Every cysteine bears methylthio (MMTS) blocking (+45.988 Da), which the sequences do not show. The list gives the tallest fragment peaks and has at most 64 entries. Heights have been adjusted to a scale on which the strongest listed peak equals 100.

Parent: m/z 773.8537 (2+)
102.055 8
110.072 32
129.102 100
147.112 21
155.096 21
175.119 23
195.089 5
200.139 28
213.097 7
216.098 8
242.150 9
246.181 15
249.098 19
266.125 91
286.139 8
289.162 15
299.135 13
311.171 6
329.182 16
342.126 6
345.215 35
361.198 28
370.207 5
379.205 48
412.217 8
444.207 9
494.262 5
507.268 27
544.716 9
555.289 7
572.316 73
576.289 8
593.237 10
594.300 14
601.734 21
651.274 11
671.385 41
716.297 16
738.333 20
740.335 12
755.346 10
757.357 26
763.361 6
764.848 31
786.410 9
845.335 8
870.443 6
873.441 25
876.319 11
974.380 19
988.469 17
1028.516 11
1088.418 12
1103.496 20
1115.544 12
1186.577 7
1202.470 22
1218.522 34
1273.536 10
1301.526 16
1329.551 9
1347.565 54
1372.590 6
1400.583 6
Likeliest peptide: AKEDDDSDVPTAQR, 0.99
Modifications: none | Molecular formula: C61H99N19O28 | Monoisotopic mass: 1545.6907 Da | Mass error: +1.4 ppm | Matched intensity: 36% | Bonds covered: 10 of 13 | Species: Gallus gallus | Measured neutral mass: 1545.693 Da | Residues the ladder does not order: P10-Q13
Peak identities:
102.055 8 immonium E
110.072 32 unknown
129.102 100 unknown
147.112 21 unknown
155.096 21 unknown
175.119 23 y1
195.089 5 unknown
200.139 28 b2
213.097 7 unknown
216.098 8 unknown
242.150 9 unknown
246.181 15 unknown
249.098 19 unknown
266.125 91 unknown
286.139 8 unknown
289.162 15 unknown
299.135 13 unknown
311.171 6 b3-H2O
329.182 16 b3
342.126 6 unknown
345.215 35 unknown
361.198 28 unknown
370.207 5 unknown
379.205 48 unknown
412.217 8 unknown
444.207 9 b4
494.262 5 unknown
507.268 27 unknown
544.716 9 unknown
555.289 7 y5-NH3
572.316 73 y5
576.289 8 unknown
593.237 10 unknown
594.300 14 unknown
601.734 21 unknown
651.274 11 unknown
671.385 41 y6
716.297 16 unknown
738.333 20 y13++
740.335 12 unknown
755.346 10 unknown
757.357 26 unknown
763.361 6 unknown
764.848 31 precursor-H2O++
786.410 9 y7
845.335 8 unknown
870.443 6 unknown
873.441 25 y8
876.319 11 b8
974.380 19 unknown
988.469 17 y9
1028.516 11 unknown
1088.418 12 unknown
1103.496 20 y10
1115.544 12 unknown
1186.577 7 unknown
1202.470 22 unknown
1218.522 34 y11
1273.536 10 unknown
1301.526 16 unknown
1329.551 9 y12-H2O
1347.565 54 y12
1372.590 6 b13
1400.583 6 unknown

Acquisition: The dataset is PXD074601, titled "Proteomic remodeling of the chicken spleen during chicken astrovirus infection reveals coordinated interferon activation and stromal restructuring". The analysed material came from Gallus gallus. Experimental condition: strain: specific-pathogen-free White Leghorn; material: spleen; time: 4 days post-infection. Proteolysis was carried out with trypsin. Measured on Q Exactive.